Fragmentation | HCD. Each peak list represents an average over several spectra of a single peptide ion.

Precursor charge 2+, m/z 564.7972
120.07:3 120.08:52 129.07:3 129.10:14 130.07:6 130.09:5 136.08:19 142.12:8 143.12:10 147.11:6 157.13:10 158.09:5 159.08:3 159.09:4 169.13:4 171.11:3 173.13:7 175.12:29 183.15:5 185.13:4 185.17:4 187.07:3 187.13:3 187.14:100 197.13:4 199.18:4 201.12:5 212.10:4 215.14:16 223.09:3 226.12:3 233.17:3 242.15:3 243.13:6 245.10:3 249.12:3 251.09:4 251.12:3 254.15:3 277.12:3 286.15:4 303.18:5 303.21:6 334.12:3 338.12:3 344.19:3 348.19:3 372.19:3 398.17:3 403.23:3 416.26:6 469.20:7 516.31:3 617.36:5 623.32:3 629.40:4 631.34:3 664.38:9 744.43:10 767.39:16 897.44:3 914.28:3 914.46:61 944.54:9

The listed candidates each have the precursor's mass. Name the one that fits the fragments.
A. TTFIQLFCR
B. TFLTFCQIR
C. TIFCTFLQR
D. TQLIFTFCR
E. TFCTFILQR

TIFCTFLQR, listed as C.

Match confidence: 99%
Assignments: 187.14 (a2) | 914.46 (y7) | 120.08 (imm. F) | 175.12 (y1) | 767.39 (y6) | 215.14 (b2) | 664.38 (y5) | 416.26 (y3) | 303.18 (y2) | 158.09 (y1-NH3) | 197.13 (b2-H2O) | 286.15 (y2-NH3) | 251.09 (internal FC) | 223.09 (internal FC-CO) | 242.15 (internal LQ) | 344.19 (b3-H2O) | 897.44 (y7-NH3) | 249.12 (internal TF)